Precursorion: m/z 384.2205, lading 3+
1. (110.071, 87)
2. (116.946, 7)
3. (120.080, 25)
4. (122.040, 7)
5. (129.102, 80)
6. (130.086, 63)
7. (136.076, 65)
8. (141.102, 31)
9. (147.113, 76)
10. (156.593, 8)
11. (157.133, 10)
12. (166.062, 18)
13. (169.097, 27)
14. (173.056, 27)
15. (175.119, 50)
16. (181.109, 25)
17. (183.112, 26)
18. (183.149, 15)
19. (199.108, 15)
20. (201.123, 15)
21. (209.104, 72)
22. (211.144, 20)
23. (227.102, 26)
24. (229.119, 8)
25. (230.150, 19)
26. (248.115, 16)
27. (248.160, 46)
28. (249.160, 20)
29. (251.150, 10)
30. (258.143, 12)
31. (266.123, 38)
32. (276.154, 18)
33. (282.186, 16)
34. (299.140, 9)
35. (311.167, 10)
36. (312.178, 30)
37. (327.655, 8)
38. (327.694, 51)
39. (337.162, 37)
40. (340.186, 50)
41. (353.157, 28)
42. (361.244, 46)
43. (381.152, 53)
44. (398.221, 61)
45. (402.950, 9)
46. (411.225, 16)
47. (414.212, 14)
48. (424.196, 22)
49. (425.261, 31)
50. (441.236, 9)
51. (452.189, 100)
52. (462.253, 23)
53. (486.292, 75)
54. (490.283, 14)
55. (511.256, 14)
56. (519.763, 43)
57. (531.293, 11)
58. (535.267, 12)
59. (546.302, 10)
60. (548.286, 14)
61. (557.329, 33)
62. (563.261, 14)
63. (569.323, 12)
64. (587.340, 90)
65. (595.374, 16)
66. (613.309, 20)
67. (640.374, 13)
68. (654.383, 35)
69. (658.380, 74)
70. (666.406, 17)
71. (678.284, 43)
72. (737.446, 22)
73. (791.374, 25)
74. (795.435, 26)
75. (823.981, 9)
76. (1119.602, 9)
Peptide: YIHAAGIIHR
Posterior probability: 99%
Modifications: none
Monoisotopic mass: 1149.6407 Da
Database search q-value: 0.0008
Protein match: Mitogen-activated protein kinase 12 (MAPK12, P53778)
Protein's organism: Homo sapiens
Neutral mass: 1149.640 Da
Stretches of unproven order: Y1-H3
Assignments: 110.071 immonium H | 136.076 immonium Y | 156.593 y(2)^2 | 175.119 y(1) | 249.160 a(2) | 312.178 y(2) | 414.212 b(3) | 425.261 y(3) | 595.374 y(5) | 613.309 b(6) | 666.406 y(6) | 737.446 y(7)

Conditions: The sample under study is from Homo sapiens. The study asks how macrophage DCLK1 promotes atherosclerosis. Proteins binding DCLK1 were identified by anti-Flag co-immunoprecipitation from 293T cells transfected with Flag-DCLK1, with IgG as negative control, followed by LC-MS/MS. Conditions of this sample: strain: HEK293T; material: cell lysate immunoprecipitate; genotype: Flag-DCLK1 overexpression; extract: co-immunoprecipitation. Protease: trypsin. Note that the data were acquired on Q Exactive Plus with HCD fragmentation.